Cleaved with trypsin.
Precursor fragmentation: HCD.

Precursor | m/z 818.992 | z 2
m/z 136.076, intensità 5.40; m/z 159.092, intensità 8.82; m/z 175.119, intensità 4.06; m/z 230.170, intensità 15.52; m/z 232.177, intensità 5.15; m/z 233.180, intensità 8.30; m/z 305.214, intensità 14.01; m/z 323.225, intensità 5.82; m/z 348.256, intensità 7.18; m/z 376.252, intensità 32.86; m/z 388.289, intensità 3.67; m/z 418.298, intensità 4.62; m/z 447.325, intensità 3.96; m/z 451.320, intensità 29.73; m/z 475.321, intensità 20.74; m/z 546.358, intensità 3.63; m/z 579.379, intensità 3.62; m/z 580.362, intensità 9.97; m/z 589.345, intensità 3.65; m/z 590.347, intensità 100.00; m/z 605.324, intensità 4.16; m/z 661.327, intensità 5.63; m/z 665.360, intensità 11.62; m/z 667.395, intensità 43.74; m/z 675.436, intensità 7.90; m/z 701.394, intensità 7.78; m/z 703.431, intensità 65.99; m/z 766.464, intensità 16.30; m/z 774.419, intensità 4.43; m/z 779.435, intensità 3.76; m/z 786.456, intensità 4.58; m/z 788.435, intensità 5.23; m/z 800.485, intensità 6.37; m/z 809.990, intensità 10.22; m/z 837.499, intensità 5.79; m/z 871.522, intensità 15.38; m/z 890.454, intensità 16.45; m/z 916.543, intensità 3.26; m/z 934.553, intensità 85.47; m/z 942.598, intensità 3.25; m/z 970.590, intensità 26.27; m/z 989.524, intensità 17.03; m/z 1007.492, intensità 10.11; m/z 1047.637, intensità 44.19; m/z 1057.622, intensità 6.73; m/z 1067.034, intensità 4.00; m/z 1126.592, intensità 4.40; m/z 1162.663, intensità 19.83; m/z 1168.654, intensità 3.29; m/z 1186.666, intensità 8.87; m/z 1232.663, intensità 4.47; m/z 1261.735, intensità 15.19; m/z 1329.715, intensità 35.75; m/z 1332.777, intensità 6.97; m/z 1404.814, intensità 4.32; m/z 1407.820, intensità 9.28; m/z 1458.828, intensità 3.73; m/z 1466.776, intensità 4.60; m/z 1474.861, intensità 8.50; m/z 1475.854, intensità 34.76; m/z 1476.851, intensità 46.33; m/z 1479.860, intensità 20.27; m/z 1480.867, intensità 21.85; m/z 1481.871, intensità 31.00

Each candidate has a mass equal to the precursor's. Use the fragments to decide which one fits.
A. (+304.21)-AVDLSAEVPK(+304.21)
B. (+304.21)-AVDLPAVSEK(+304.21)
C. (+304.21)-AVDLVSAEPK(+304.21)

B, which is (+304.21)-AVDLPAVSEK(+304.21). How many b and y ions match? 10 for A, 18 for B and 10 for C.

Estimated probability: 0.99
Matched peaks: 451.320 [y1+ +K(+304.21)]; 580.362 [y2+ +E]; 667.395 [y3+ +S]; 766.464 [y4+ +V]; 837.499 [y5+ +A]; 934.553 [y6+ +P]; 1047.637 [y7+ +L]; 1162.663 [y8+ +D]; 1261.735 [y9+ +V]; 376.252 [b1+ +(+304.21)-A]; 475.321 [b2+ +V]; 590.347 [b3+ +D]; 703.431 [b4+ +L]; 800.485 [b5+ +P]; 871.522 [b6+ +A]; 970.590 [b7+ +V]; 1057.622 [b8+ +S]; 1186.666 [b9+ +E]; 916.543 [y6-H2O+]; 1168.654 [b9-H2O+]; 348.256 [a1+]; 447.325 [a2+]; 675.436 [a4+]; 942.598 [a7+]; 809.990 [prec-H2O++]; 305.214 [whole tag]